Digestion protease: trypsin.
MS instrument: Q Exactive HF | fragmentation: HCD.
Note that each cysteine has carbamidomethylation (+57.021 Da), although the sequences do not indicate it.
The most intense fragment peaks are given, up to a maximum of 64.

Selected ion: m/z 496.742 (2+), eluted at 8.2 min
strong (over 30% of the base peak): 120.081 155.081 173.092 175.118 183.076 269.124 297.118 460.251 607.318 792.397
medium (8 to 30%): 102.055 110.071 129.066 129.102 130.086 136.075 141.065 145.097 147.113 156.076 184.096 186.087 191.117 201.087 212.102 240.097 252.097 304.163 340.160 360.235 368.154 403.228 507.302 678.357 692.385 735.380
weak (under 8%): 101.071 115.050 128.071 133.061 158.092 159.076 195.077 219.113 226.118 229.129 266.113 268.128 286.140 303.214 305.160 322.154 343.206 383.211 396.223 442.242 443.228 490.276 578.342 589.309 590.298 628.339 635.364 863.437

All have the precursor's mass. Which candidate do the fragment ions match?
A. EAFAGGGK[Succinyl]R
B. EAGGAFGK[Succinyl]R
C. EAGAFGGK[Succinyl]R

B (EAGGAFGK[Succinyl]R).

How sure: very high
Fragment annotation: 101.071 = internal AG-CO | 102.055 = a1 | 115.050 = internal GG | 120.081 = immonium F | 129.066 = internal AG | 158.092 = y1-NH3 | 173.092 = a2 | 175.118 = y1 | 183.076 = b2-H2O | 186.087 = internal AGG | 191.117 = internal AF-CO | 201.087 = b2 | 219.113 = internal AF | 240.097 = b3-H2O | 286.140 = internal GK[Succinyl] | 297.118 = b4-H2O | 304.163 = y4²⁺ | 368.154 = b5-H2O | 403.228 = y2 | 442.242 = y3-H2O | 443.228 = y3-NH3 | 460.251 = y3 | 589.309 = y4-H2O | 590.298 = y4-NH3 | 607.318 = y4 | 678.357 = y5 | 735.380 = y6 | 792.397 = y7 | 863.437 = y8